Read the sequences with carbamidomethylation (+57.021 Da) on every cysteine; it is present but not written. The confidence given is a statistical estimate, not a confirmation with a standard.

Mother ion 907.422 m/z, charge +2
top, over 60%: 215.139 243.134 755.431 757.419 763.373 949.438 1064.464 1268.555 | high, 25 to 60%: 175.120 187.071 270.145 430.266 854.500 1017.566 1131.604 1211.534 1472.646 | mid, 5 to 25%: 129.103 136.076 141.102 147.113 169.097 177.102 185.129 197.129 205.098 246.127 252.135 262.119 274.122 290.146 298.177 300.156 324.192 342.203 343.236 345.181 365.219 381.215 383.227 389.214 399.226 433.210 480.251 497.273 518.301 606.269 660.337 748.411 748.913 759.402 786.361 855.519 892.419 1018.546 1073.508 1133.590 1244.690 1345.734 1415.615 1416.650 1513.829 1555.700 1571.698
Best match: EIVGFGFN(deam)GEPNYVDR - 0.99
Modifications: deamidation on N8 | Explained intensity: 51% | Backbone bonds with an ion: 12 of 15 | Source protein: Cytochrome c oxidase subunit 4 (PSYICH_LOCUS10883, A0A9P0D333) | Position in protein: 38-53 | Order not fixed by the main ion series: E1-I2, P11-Y13
Peak labels: 175.120 (y1); 290.146 (y2); 389.214 (y3); 763.373 (y6); 892.419 (y7); 949.438 (y8); 1064.464 (y9); 1211.534 (y10); 606.269 (y10^2); 1268.555 (y11); 1415.615 (y12); 1472.646 (y13); 786.361 (y14^2); 243.134 (b2); 342.203 (b3); 399.226 (b4); 324.192 (b3-18); 381.215 (b4-18); 215.139 (a2); 177.102 (internal-GF-28); 187.071 (internal-GE); 205.098 (internal-GF); 262.119 (internal-GFG); 136.076 (imm(Y))

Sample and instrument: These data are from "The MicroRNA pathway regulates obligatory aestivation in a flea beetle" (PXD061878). The analysed material came from Psylliodes chrysocephalus. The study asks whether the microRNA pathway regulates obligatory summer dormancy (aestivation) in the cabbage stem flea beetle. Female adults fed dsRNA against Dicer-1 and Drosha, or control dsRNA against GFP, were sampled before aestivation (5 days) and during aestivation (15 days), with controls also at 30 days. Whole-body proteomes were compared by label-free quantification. Conditions of this sample: material: whole body, adult females (pool of 4). Protein cleavage by trypsin. Note that the data were acquired on Q Exactive with HCD fragmentation.